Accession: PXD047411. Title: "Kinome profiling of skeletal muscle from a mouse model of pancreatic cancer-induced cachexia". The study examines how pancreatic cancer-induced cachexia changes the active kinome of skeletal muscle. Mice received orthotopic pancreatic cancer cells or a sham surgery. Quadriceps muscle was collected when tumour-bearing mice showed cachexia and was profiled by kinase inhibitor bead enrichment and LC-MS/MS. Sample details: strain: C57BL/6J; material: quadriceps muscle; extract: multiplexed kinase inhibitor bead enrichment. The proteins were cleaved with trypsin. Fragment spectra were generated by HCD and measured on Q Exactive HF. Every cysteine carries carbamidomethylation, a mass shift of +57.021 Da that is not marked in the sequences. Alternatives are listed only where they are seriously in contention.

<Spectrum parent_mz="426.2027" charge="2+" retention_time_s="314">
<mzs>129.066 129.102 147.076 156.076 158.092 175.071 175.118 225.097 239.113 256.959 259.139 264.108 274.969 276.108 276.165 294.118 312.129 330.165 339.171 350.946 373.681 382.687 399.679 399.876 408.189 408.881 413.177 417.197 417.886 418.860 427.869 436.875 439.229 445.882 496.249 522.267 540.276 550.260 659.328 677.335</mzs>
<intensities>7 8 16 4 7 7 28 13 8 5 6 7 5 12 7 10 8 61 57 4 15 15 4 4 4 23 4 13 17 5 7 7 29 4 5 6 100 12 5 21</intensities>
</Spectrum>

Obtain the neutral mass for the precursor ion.
Taking the proton mass 1.00728 off the m/z and then multiplying by 2 gives 850.391 Da.

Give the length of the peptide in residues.
7 residues long.

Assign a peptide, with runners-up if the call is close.
1) SSHTYTR	0.99

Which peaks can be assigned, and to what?
a2 147.076; y1-NH3 158.092; b2 175.071; y1 175.118; int SH 225.097; int HT 239.113; y2-NH3 259.139; y2 276.165; b3-H2O 294.118; b3 312.129; y5-H2O++ 330.165; y5++ 339.171; y6-H2O++ 373.681; y6++ 382.687; b4 413.177; parent-H2O++ 417.197; y3 439.229; y4-H2O 522.267; y4 540.276; y5-H2O 659.328; y5 677.335